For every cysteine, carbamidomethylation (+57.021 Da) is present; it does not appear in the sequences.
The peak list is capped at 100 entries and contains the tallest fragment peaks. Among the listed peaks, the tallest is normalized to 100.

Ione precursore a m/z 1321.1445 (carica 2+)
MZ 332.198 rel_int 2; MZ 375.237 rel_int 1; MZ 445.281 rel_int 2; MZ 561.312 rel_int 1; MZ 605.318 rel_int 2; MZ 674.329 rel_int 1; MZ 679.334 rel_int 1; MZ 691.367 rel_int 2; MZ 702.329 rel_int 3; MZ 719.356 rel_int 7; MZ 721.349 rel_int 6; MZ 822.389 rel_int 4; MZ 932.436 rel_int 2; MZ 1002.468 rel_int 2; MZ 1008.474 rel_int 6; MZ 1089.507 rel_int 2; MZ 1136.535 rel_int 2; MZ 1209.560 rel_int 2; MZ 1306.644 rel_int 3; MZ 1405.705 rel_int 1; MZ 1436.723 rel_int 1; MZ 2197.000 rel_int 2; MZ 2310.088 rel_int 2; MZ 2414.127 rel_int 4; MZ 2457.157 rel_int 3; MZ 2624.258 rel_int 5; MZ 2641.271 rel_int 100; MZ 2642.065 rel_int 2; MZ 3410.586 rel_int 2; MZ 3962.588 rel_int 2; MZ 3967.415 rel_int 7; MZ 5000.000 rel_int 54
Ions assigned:
m/z 2641.271: prec+
m/z 719.356: b6+
m/z 1008.474: y7+
m/z 721.349: y5+
m/z 822.389: y6+
m/z 1306.644: y10+
m/z 2457.157: y20+
m/z 702.329: b6-NH3+
m/z 1136.535: y8+
m/z 445.281: b4+
m/z 1089.507: b10+
m/z 2197.000: y18+
m/z 2310.088: y19+
m/z 605.318: b5+
m/z 332.198: b3+
m/z 1002.468: b9+
m/z 561.312: y4+
m/z 1405.705: y11+
m/z 375.237: y3+
Top hit: IAFLCNPDASFVVAQWTCWLSR - 99%
Chemical formula: C121H177N31O32S2 | Theoretical neutral mass: 2640.2617 Da | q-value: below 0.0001 | Neutral mass: 2640.274 Da

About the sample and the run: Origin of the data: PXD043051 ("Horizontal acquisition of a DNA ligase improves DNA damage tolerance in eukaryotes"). Sample species: Adineta vaga. Sample conditions: material: whole animal soluble protein extract. Cleavage enzyme: trypsin. The measurements were made on timsTOF Pro.